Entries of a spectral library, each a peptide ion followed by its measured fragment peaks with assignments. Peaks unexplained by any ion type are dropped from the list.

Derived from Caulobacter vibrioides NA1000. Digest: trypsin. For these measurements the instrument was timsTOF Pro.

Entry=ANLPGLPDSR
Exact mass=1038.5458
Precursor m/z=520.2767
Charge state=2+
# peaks
262.15   7 = y(2)
268.16   5 = int LPG
299.17   4 = b(3)
453.24   4 = b(5)
474.23   17 = y(4)
480.24   4 = int PGLPD
566.33   3 = b(6)
587.32   2 = y(5)
644.34   19 = y(6)
723.37   2 = y(7)-H2O
741.39   100 = y(7)
854.47   14 = y(8)
END
Posterior probability: 0.99